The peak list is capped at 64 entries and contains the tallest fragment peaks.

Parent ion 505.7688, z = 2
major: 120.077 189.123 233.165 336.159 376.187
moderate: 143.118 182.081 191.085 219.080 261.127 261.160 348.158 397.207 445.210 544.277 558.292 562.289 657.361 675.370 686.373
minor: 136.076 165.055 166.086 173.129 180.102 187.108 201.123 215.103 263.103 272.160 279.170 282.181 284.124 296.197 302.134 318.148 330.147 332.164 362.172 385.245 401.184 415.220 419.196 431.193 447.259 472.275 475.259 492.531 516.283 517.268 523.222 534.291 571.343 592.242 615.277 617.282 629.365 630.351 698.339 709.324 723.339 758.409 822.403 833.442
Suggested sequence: LFDVSIM[Oxidation]AV 99%
Elemental formula: C46H75N9O14S; Share of listed intensity explained: 70%; Bonds covered: 6 of 8; Species: Homo sapiens; Precursor neutral mass: 1009.523 Da; Order not shown by the fragments: L1-F2, A8-V9
Marked peaks:
| m/z | ion |
|---|---|
| 233.17 | a2 |
| 376.19 | b3 |
| 336.16 | y3 |
| 189.12 | y2 |
| 657.36 | b6-H2O |
| 219.08 | int(M[Oxidation]A) |
| 544.28 | b5-H2O |
| 348.16 | int(SIM[Oxidation]) |
| 261.16 | b2 |
| 562.29 | b5 |
| 675.37 | b6 |
| 686.37 | y7-CH4SO |
| 261.13 | int(IM[Oxidation]) |
| 191.09 | int(M[Oxidation]A-CO) |
| 833.44 | y8-CH4SO |
| 419.20 | int(SIM[Oxidation]A) |
| 284.12 | int(DVS-H2O) |
| 263.10 | int(FD) |
| 822.40 | b7 |
| 447.26 | a4 |
| 318.15 | y3-H2O |
| 272.16 | y3-CH4SO |
| 475.26 | b4 |
| 330.15 | int(SIM[Oxidation]-H2O) |
| 332.16 | int(IM[Oxidation]A) |
| 302.13 | int(DVS) |
| 201.12 | int(SI) |
| 187.11 | int(VS) |
| 534.29 | a5 |
| 415.22 | int(DVSI) |
| 215.10 | int(DV) |
| 472.28 | y5-CH4SO |
| 362.17 | int(FDV) |
| 173.13 | int(SI-CO) |
| 758.41 | b7-CH4SO |
| 385.25 | y4-CH4SO |
| 571.34 | y6-CH4SO |

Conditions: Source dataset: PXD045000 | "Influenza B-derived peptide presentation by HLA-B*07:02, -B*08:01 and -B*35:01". Organism of origin: Homo sapiens. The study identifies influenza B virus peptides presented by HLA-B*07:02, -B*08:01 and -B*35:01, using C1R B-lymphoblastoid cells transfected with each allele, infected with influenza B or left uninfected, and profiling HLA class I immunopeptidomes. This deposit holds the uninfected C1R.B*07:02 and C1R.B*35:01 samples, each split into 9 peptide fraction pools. Sample conditions: strain: C1R.B*35:01; material: B-lymphoblastoid cells; genotype: transfected with HLA-B*35:01; treatment: uninfected; extract: HLA class I peptides immunopurified with W6/32 antibody; fraction: pool 2. Take into account that no protease digestion was applied to these peptides. The mass spectrometer was Q Exactive.